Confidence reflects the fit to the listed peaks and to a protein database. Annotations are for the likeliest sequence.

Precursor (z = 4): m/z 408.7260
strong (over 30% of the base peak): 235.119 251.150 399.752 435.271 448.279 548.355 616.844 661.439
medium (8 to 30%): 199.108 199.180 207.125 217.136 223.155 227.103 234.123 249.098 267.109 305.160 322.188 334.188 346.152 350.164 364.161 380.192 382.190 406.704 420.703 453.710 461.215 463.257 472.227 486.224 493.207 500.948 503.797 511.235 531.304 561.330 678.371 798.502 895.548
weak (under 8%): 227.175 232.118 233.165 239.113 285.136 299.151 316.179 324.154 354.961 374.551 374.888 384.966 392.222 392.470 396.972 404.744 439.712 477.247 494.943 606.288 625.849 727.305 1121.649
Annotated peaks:
* 322.19 = y2+ +FR
* 435.27 = y3+ +L
* 548.36 = y4+ +L
* 661.44 = y5+ +I
* 798.50 = y6+ +H
* 399.75 = y6++
* 895.55 = y7+ +P
* 448.28 = y7++
* 1121.65 = y9+ +PE
* 561.33 = y9++
* 374.55 = y9+++
* 625.85 = y10++ +E
* 463.26 = y11+++ +H
* 500.95 = y12+++ +I
* 382.19 = b3+ +MIH
* 511.24 = b4+ +E
* 486.22 = b8++
* 305.16 = y2-NH3+
* 503.80 = y8-H2O++
* 616.84 = y10-H2O++
* 217.14 = a2+
* 199.11 = int(EP-CO)
* 199.18 = int(IL-CO)
* 207.13 = int(PH-CO)
* 223.16 = int(IH-CO)
* 227.10 = int(EP)
* 227.18 = int(IL)
* 235.12 = int(PH)
* 239.11 = int(HE-CO)
* 249.10 = int(HE-H2O)
* 251.15 = int(IH)
* 267.11 = int(HE)
* 324.15 = int(PEP)
* 346.15 = int(HEP-H2O)
* 364.16 = int(HEP)
* 380.19 = int(IHE)
* 461.22 = int(PEPH)
* 477.25 = int(IHEP)
* 493.21 = int(HEPE)
First choice: MIHEPEPHILLFR 0.99
Modified residues: none | Monoisotopic mass: 1630.8654 Da | Mass error: +5.8 ppm | Backbone bonds with an ion: 10 of 12 | Stretches of unproven order: P5-E6, F12-R13

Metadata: The sample is from Homo sapiens. Sample conditions: run type: fraction series; material: cell lysate tryptic digest; method: 2D SCX-RP UHPLC-MS/MS, long gradients; fraction: SCX 500 mM salt step. Fragmentation used: HCD.